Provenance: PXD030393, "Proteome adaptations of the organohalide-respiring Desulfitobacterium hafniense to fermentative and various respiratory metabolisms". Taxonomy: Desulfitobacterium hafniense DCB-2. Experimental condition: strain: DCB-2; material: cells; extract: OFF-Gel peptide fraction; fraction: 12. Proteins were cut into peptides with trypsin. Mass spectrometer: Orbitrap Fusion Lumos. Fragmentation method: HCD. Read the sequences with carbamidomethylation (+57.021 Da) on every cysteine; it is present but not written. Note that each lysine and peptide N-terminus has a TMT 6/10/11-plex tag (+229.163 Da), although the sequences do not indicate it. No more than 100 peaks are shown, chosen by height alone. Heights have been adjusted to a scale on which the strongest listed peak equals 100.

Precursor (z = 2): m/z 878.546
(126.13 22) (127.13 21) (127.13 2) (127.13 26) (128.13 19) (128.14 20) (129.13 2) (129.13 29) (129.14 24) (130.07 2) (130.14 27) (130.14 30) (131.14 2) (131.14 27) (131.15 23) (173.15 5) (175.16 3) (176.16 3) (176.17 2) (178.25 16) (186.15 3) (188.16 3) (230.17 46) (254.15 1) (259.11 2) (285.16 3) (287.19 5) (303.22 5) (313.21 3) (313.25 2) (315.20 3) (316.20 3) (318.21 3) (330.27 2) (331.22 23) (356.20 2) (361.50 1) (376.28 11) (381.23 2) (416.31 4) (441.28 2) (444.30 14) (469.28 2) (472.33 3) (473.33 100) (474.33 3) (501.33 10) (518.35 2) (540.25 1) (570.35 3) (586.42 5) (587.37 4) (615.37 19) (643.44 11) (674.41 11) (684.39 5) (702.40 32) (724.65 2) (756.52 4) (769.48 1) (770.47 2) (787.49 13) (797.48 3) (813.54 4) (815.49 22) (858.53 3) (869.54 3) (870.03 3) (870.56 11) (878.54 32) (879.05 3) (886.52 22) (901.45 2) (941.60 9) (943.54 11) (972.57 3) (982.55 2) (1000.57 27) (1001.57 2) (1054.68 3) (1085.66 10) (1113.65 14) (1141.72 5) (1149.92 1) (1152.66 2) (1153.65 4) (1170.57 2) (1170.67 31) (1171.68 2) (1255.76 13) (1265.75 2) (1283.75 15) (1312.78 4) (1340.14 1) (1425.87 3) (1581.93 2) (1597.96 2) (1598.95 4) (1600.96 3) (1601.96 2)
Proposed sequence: TLGNSLAGGLGLPK
Confidence: very strong, 99%
Other possibilities: none found
Modified residues: only the fixed ones | Elemental formula: C73[13C]8H140N18[15N]2O22 | Monoisotopic mass: 1755.0660 Da | Share of listed intensity explained: 89% | Bonds covered: 13 of 13 | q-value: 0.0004 | From protein: Ribosomal RNA small subunit methyltransferase A (rsmA, B8FY38)
Labelled peaks:
126.13 tag reporter
127.13 tag reporter
127.13 tag reporter
127.13 tag reporter
128.13 tag reporter
128.14 tag reporter
129.13 tag reporter
129.13 tag reporter
129.14 tag reporter
130.14 tag reporter
130.14 tag reporter
131.14 tag reporter
131.14 tag reporter
131.15 tag reporter
230.17 whole tag
259.11 int. GNS
285.16 int. LGN
303.22 a1
331.22 b1
376.28 y1
416.31 a2
444.30 b2
473.33 y2
474.33 y2 13C
501.33 b3
586.42 y3
587.37 a4
615.37 b4
643.44 y4
674.41 a5
684.39 b5-H2O
702.40 b5
756.52 y5
787.49 a6
797.48 b6-H2O
813.54 y6
815.49 b6
858.53 a7
869.54 parent-H2O++
870.56 y7
878.54 parent++
879.05 parent++ 13C
886.52 b7
941.60 y8
943.54 b8
972.57 a9
982.55 b9-H2O
1000.57 b9
1001.57 b9 13C
1054.68 y9
1085.66 a10
1113.65 b10
1141.72 y10
1152.66 b11-H2O
1153.65 b11-NH3
1170.67 b11
1171.68 b11 13C
1255.76 y11
1265.75 b12-H2O
1283.75 b12
1312.78 y12
1425.87 y13